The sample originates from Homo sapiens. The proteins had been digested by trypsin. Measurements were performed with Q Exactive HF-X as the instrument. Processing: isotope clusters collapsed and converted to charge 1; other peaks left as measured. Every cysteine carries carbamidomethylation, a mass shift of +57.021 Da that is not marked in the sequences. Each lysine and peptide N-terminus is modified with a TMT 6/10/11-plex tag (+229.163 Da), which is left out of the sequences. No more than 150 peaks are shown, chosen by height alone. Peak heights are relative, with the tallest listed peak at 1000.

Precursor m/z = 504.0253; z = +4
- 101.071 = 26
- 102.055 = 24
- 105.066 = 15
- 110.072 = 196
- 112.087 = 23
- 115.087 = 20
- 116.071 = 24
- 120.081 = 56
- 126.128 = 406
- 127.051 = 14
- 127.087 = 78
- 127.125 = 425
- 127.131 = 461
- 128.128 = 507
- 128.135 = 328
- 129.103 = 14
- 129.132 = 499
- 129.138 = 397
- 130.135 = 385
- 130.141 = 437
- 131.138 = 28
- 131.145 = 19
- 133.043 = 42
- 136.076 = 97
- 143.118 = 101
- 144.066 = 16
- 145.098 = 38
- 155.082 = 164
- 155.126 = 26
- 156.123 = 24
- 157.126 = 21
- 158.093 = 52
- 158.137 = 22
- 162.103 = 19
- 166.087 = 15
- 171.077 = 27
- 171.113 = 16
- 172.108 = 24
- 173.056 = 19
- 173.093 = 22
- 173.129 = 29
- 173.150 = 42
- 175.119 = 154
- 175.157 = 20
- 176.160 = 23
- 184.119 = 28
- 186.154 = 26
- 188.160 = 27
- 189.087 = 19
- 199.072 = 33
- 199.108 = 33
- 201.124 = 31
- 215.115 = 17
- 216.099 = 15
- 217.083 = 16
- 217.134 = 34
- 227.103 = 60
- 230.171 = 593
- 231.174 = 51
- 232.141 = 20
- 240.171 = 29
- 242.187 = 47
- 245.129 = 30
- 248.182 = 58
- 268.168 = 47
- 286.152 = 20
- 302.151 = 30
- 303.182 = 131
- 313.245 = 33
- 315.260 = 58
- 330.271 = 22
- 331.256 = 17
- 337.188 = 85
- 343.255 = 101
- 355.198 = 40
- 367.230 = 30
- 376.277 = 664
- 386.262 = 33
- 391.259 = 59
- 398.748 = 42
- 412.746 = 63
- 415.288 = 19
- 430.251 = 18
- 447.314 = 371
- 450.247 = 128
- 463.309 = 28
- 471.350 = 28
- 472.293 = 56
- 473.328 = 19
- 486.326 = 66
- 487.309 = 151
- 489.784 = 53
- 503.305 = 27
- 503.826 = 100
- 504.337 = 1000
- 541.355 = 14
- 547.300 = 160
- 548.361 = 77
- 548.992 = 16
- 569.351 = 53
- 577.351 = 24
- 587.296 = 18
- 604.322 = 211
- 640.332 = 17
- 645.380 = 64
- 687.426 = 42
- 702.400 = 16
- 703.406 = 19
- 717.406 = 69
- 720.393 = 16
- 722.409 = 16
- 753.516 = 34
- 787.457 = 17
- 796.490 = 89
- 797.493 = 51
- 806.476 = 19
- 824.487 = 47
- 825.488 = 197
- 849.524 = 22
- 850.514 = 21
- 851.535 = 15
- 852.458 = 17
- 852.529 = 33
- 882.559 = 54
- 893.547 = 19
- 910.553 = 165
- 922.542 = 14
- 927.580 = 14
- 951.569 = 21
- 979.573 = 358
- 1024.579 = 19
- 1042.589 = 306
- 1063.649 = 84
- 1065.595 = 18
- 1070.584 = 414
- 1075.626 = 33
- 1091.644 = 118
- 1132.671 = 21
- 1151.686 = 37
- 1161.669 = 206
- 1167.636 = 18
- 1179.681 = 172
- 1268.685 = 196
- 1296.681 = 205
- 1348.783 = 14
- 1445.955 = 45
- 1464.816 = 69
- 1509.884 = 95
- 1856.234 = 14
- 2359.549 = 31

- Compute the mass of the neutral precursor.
  2012.072 Da [(m/z − 1.00728) × 4].

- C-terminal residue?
  R (arginine).

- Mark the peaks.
  whole tag: 230.17
tag reporter: 128.13
tag reporter: 129.13
tag reporter: 127.13
tag reporter: 130.14
tag reporter: 127.13
b5: 1070.58
tag reporter: 126.13
tag reporter: 129.14
tag reporter: 130.14
tag reporter: 128.14
a5: 1042.59
y6: 604.32
b7: 1296.68
imm(H): 110.07
a7: 1268.69
b4: 910.55
y5: 547.30
y1: 175.12
y3: 303.18
y4: 450.25
y7: 717.41
b3++: 391.26
imm(F): 120.08
a4: 882.56
y1-NH3: 158.09
whole tag isotope: 231.17
internal IGP: 268.17
imm(C(cam)): 133.04
a3: 753.52
b1: 367.23
internal GPF: 302.15
tag reporter: 131.14
b1++: 184.12
imm(E): 102.06
imm(R-NH3): 112.09
y3-NH3: 286.15
y2: 232.14
tag reporter: 131.15
b6: 1167.64
y6-NH3: 587.30
y2-NH3: 215.12
b7-NH3++: 640.33

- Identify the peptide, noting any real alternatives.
  HGKECPEIGPFAGR - 99%

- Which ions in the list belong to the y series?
  y1, y2, y3, y4, y5, y6 and y7.

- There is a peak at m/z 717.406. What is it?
  The annotation at m/z 717.406 is y7, which stands for the last 7 residues (IGPFAGR), charge 1+.

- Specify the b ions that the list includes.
  b1, b3, b4, b5, b6 and b7.

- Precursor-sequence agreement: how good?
  The calculated value is m/z 504.0240, and the resulting error is +2.6 ppm.